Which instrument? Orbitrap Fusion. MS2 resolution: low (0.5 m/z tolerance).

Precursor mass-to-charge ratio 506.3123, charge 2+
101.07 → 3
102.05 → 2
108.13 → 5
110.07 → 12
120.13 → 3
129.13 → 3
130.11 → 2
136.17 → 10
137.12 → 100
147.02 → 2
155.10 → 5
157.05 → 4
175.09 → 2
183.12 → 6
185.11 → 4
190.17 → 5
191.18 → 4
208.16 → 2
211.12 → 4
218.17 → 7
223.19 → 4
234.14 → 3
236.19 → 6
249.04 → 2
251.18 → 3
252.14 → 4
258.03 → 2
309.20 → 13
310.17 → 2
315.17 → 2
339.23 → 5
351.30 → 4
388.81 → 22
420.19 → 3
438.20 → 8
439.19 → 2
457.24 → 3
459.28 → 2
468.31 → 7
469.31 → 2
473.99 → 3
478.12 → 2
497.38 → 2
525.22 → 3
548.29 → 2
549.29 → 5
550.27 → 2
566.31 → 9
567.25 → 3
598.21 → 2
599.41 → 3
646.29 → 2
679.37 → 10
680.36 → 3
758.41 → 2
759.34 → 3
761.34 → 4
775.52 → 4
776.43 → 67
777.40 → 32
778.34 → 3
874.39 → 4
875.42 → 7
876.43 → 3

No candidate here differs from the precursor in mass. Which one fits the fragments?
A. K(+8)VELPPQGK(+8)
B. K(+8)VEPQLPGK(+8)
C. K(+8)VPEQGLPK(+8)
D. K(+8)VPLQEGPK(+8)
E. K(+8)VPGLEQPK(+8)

Choice D, K(+8)VPLQEGPK(+8).

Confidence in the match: high, 99%
What each peak is: y1+ 155.10, y2+ 252.14, y3+ 309.20, y4+ 438.20, y5+ 566.31, y6+ 679.37, y7+ 776.43, y7++ 388.81, y8+ 875.42, b2+ 236.19, y1-H2O+ 137.12, y2-H2O+ 234.14, y4-H2O+ 420.19, y5-H2O+ 548.29, y5-NH3+ 549.29, y7-H2O+ 758.41, b2-H2O+ 218.17, b3-H2O+ 315.17, a2+ 208.16, y4+ iso1 439.19, y5-NH3+ iso1 550.27, y5+ iso1 567.25, y6+ iso1 680.36, y7+ iso1 777.40, y8+ iso1 876.43